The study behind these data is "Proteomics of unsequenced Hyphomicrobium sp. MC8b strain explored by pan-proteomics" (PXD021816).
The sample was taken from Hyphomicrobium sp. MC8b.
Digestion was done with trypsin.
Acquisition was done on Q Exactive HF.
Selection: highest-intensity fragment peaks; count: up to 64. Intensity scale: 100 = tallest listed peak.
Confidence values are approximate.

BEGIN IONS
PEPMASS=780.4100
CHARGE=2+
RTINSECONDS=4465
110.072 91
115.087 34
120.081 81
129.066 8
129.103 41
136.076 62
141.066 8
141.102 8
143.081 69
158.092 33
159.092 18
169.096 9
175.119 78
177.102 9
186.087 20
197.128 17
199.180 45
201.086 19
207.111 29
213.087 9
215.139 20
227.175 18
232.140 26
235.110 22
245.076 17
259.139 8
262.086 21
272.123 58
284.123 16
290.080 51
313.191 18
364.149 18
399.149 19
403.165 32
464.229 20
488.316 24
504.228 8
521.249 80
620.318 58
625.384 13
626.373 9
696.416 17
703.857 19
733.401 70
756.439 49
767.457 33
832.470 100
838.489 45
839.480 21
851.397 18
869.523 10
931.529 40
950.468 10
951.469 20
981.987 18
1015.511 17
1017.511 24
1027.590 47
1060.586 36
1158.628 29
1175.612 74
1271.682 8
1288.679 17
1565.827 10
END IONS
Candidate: AAEIDEVVLVGGMTR
Estimated probability: 0.99
Molecular formula: C66H114N18O23S
Calculated monoisotopic mass: 1558.8025 Da
Cleavages seen: 11 of 14
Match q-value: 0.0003
Identified fragments: {"115.087": "a2", "143.081": "b2", "158.092": "y1-NH3", "175.119": "y1", "201.086": "AE internal", "245.076": "DE internal", "259.139": "y2-NH3", "272.123": "b3", "464.229": "y4", "504.228": "y5-NH3", "521.249": "y5", "620.318": "y6", "733.401": "y7", "832.470": "y8", "931.529": "y9", "1060.586": "y10", "1175.612": "y11", "1288.679": "y12"}